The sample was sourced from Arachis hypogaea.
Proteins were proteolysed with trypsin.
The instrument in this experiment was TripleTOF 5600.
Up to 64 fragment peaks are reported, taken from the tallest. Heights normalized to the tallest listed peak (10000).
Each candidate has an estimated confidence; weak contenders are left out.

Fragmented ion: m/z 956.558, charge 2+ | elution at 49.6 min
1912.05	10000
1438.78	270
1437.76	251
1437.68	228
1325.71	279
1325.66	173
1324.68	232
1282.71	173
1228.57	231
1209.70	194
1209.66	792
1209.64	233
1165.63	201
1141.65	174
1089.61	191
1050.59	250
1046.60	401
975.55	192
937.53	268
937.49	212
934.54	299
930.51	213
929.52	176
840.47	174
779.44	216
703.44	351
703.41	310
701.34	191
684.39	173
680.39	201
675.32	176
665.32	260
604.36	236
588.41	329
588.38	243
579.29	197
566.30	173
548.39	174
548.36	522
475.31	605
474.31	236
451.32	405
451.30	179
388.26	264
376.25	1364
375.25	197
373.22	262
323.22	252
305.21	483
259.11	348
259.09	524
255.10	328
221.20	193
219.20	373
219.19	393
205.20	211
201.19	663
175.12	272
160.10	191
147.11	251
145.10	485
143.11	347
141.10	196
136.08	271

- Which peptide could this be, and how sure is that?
    [+304.2054]-AVLDYALFQLTPTR, probability 99%

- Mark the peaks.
  376.25 b1 | 1209.66 y10 | 475.31 b2 | 305.21 tag ion | 1046.60 y9 | 703.44 b4 | 588.41 b3 | 937.53 b6 | 373.22 y3 | 1437.76 y12 | 1324.68 y11 | 975.55 y8

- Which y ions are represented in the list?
  y3, y8, y9, y10, y11 and y12.

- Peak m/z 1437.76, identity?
  The peak at m/z 1437.76 is the ion y12, which here means the last 12 residues (LDYALFQLTPTR), charge 1+.

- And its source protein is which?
  COP1-interacting protein (Ahy_B05g075527, A0A444Z1F7), residues 5 to 18 (shared; other genes: 1).

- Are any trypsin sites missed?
  Zero missed sites.